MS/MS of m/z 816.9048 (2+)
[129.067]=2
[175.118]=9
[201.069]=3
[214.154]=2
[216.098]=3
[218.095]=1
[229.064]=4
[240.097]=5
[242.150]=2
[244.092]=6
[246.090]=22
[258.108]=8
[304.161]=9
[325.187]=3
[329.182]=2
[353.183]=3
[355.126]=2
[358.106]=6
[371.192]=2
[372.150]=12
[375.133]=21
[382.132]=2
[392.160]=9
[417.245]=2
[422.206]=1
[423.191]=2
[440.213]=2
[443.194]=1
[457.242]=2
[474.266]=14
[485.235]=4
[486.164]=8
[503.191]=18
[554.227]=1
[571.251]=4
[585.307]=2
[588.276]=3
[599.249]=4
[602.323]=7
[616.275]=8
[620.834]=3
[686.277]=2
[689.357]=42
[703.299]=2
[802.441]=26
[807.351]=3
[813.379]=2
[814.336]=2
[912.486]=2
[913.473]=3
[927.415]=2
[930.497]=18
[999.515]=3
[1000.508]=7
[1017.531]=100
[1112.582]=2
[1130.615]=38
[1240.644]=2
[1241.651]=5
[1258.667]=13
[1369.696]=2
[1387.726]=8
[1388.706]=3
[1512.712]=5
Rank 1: MNEQISQLSQGIER
Probability correct: 99%
Other candidates: none
Mods: none
Formula: C66H113N21O25S
Error: +0.8 ppm
Intensity explained: 90%
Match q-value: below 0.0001
Taxon: Bacillus atrophaeus
Measured neutral mass: 1631.795 Da
Residues the ladder does not order: M1-N2
Peak annotations: 1017.53 y9 | 689.36 y6 | 1130.62 y10 | 802.44 y7 | 246.09 b2 | 375.13 b3 | 930.50 y8 | 503.19 b4 | 474.27 y4 | 1258.67 y11 | 372.15 internal NEQ | 175.12 y1 | 304.16 y2 | 1387.73 y12 | 486.16 b4-NH3 | 616.28 b5 | 258.11 internal EQ | 602.32 y5 | 1000.51 y9-NH3 | 244.09 internal NE | 358.11 b3-NH3 | 240.10 internal EQ-H2O | 1241.65 y11-NH3 | 229.06 b2-NH3 | 599.25 b5-NH3 | 485.24 internal NEQI | 999.52 y9-H2O | 913.47 y8-NH3 | 216.10 internal SQ | 353.18 internal EQI-H2O | 588.28 a5 | 620.83 y11-H2O 2+ | 417.25 y3 | 242.15 internal QI | 329.18 internal QIS | 814.34 b7-NH3 | 457.24 y4-NH3 | 912.49 y8-H2O | 927.42 b8-NH3 | 214.15 internal QI-CO | 1369.70 y12-H2O | 686.28 b6-NH3 | 371.19 internal EQI | 218.10 a2

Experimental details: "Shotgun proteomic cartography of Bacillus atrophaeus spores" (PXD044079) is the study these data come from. The sample analysed here came from Bacillus atrophaeus ATCC 9372. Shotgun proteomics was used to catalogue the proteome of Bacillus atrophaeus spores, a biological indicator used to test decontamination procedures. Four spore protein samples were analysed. Recorded for this sample: strain: ATCC 9372; material: spores; extract: SDS-PAGE single band, trypsin digest. The proteins underwent trypsin digestion. Instrument | Q Exactive HF.